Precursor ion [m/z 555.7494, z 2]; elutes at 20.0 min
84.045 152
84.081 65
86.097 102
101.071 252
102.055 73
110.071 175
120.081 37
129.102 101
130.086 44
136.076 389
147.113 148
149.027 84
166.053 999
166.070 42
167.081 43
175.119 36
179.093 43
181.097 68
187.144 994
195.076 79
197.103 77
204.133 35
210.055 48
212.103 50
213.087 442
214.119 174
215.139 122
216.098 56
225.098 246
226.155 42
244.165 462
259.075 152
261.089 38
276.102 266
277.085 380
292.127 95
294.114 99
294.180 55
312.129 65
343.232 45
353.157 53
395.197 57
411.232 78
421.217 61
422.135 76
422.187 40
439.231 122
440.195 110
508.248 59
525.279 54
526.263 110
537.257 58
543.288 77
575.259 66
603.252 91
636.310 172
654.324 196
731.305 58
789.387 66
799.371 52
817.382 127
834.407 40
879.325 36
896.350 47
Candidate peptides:
- TISHSQYQM[+15.9949], 99%
Modified residues: oxidation on M9
Formula: C46H71N13O17S
Theoretical neutral mass: 1109.4812 Da
Error: +2.8 ppm
Fragment assignments:
166.05,y1
294.11,y2
896.35,y7
215.14,b2
439.23,b4
526.26,b5
654.32,b6
817.38,b7
102.06,y1-64
276.10,y2-18
277.09,y2-17
879.33,y7-17
421.22,b4-18
508.25,b5-18
636.31,b6-18
799.37,b7-18
187.14,a2
411.23,a4
789.39,a7
197.10,SH-28 internal
216.10,SQ internal
225.10,SH internal
292.13,QY internal
312.13,SHS internal
353.16,HSQ internal
84.05,Imm-Q-17
86.10,Imm-L/I
101.07,Imm-Q
110.07,Imm-H
136.08,Imm-Y

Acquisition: Species in the dataset: Caenorhabditis elegans and Homo sapiens. Worm lysates were used for GFP-Trap or UV-crosslinked biotinylated-probe mRNA pull-down. Bound proteins were digested on-bead with the iST kit (trypsin) and measured label-free on a Q Exactive HF. Cleaved with trypsin. MS2 spectra: HCD, acquired on Q Exactive HF.